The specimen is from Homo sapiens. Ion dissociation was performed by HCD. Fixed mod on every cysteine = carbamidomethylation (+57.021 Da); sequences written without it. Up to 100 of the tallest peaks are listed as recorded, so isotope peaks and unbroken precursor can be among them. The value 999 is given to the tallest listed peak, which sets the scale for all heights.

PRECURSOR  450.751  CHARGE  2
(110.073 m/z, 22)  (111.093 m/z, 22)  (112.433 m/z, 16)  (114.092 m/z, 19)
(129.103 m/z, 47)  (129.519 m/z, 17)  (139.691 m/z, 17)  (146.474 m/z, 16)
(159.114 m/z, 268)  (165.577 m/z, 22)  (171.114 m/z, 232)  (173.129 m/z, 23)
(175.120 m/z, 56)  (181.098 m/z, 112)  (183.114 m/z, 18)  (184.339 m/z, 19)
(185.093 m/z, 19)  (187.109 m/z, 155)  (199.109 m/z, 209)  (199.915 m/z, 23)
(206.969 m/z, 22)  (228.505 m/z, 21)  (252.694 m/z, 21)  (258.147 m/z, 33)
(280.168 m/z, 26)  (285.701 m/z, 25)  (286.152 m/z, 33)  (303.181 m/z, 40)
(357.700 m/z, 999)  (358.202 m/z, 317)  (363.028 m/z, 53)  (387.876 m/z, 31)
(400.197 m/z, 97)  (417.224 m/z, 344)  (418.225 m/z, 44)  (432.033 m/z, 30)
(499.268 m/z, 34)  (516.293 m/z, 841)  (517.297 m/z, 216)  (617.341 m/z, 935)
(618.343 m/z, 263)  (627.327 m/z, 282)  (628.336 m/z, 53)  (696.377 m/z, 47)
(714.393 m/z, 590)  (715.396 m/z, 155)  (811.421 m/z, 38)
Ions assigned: 175.120 = y(1) +R, 303.181 = y(2) +Q, 417.224 = y(3) +N, 516.293 = y(4) +V, 617.341 = y(5) +T, 714.393 = y(6) +P, 357.700 = y(6)^2+, 187.109 = b(2) +VS, 286.152 = y(2)-17, 400.197 = y(3)-17, 499.268 = y(4)-17, 696.377 = y(6)-18, 159.114 = a(2), 171.114 = internal-PT-28, 181.098 = internal-PT-18, 185.093 = internal-SP, 199.109 = internal-PT, 358.202 = y(6)^2+ isotope, 418.225 = y(3) isotope, 517.297 = y(4) isotope, 618.343 = y(5) isotope, 715.396 = y(6) isotope
Best hit: VSPTVNQR
Est. probability: 99%
Other contenders: none close
Modifications: none | Elemental formula: C37H65N13O13 | Cleavages seen: 6 of 7 | From protein: Lanosterol 14-alpha demethylase (CYP51A1, Q16850) | Location: 409-416 | Neutral mass: 899.487 Da | Residues whose order the peaks leave open: V1-S2